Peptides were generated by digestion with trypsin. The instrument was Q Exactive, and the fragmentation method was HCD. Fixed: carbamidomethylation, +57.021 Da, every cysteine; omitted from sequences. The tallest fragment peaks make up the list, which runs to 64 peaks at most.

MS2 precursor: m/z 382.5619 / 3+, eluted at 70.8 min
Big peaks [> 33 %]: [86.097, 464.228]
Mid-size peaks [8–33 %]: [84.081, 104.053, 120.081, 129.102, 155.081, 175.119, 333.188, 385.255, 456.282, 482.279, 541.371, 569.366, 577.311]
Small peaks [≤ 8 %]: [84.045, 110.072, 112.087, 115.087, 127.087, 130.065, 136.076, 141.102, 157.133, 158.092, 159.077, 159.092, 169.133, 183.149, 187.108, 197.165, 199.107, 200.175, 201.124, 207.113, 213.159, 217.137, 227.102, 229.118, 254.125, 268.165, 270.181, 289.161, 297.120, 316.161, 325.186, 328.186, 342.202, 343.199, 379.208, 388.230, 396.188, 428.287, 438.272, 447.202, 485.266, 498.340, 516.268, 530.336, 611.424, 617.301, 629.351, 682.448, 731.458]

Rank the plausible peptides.
KVDLIIMGTR
Conf.: 0.99

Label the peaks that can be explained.
175.119 y1 +R, 333.188 y3 +GT, 464.228 y4 +M, 577.311 y5 +I, 289.161 y5++, 343.199 b3 +KVD, 456.282 b4 +L, 569.366 b5 +I, 682.448 b6 +I, 158.092 y1-NH3, 316.161 y3-NH3, 447.202 y4-NH3, 325.186 b3-H2O, 438.272 b4-H2O, 200.175 a2, 428.287 a4, 541.371 a5, 159.077 GT internal, 201.124 DL-CO internal, 229.118 DL internal, 328.186 VDL internal, 342.202 DLI internal, 84.081 immonium K-NH3, 86.097 immonium L/I, 104.053 immonium M, 112.087 immonium R-NH3

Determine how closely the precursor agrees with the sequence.
Theoretical m/z 382.5619; mass error 0.0 ppm.

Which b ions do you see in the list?
b3, b4, b5 and b6.

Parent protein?
UspA domain-containing protein (NEMVEDRAFT_v1g242155, A7S1B4), residues 113 to 122.

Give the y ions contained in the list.
y1, y3, y4 and y5.